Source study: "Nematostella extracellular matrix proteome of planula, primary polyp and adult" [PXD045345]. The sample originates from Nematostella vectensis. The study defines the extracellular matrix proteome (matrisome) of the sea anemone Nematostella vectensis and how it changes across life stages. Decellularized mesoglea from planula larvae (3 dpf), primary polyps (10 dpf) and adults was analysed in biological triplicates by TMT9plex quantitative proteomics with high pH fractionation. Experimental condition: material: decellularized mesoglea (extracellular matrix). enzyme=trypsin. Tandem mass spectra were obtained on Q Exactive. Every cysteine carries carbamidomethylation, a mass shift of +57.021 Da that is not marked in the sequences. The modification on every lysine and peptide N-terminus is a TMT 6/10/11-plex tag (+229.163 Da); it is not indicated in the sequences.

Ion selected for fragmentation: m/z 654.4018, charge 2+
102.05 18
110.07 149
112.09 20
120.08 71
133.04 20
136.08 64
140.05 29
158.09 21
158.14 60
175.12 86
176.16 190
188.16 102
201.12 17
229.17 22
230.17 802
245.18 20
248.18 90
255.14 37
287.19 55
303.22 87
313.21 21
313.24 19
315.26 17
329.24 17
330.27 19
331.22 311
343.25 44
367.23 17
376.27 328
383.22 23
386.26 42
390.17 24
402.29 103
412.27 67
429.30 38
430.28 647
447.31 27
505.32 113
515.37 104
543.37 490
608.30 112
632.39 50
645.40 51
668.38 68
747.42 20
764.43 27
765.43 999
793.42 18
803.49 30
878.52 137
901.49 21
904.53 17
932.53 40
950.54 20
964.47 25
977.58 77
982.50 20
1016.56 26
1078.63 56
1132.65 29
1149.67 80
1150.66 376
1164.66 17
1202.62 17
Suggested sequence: TVIPYEK
Estimated confidence: high
Close rivals: TVLPYEK [very low]
Leucine and isoleucine cannot be told apart here.
Mods: only the fixed ones; Molecular formula: C56[13C]8H104N10[15N]2O16; Calculated mass: 1306.7902 Da; Error: -0.9 ppm; Matched intensity: 68%; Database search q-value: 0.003; Order not shown by the fragments: none
Annotated peaks (top candidate): 102.05 -> imm E; 136.08 -> imm Y; 230.17 -> whole tag; 303.22 -> a1; 331.22 -> b1; 376.27 -> y1; 383.22 -> y4(2+); 390.17 -> internal PYE; 402.29 -> a2; 412.27 -> b2-H2O; 430.28 -> b2; 505.32 -> y2; 515.37 -> a3; 543.37 -> b3; 645.40 -> p-H2O(2+); 668.38 -> y3; 747.42 -> y4-H2O; 765.43 -> y4; 803.49 -> b5; 878.52 -> y5; 904.53 -> a6; 932.53 -> b6; 977.58 -> y6